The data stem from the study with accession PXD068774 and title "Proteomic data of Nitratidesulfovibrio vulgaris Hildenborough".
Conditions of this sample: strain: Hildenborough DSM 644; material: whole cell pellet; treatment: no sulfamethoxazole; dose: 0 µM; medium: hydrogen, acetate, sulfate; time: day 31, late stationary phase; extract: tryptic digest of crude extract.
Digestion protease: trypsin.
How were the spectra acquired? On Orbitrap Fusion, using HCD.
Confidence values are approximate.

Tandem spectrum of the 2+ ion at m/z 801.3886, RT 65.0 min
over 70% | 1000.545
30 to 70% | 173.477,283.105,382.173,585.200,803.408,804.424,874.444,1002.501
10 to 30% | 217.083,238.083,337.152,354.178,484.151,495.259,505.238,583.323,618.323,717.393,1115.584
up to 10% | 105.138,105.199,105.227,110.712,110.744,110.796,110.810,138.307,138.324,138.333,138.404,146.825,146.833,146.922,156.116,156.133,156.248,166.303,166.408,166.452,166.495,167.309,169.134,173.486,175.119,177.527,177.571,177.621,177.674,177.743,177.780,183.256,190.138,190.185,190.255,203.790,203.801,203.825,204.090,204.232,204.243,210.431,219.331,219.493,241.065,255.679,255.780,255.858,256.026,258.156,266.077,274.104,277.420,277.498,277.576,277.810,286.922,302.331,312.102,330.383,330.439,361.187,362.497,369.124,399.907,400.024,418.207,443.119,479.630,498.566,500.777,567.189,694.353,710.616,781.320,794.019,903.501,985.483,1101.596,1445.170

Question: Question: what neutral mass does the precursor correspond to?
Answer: The neutral mass is 1600.763 Da, from (m/z − 1.00728) × 2.

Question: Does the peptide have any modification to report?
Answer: Yes, this peptide carries carbamidomethylation on C1.

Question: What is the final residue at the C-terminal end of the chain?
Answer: R, arginine.

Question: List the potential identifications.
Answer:
  C(cam)PAGDTPVSVISGGER	0.90

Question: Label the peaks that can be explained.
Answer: y10 (1000.55) | y8 (804.42) | y6 (618.32) | y5 (505.24) | y7 (717.39) | y11 (1101.60) | y4 (418.21) | y10^2 (500.78) | y9 (903.50) | y1 (175.12) | y3 (361.19) | internal-GDT (274.10)

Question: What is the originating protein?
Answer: Energy-dependent translational throttle protein EttA (ettA, Q728L7), residues 158 to 173.

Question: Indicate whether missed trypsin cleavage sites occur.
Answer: Zero missed sites.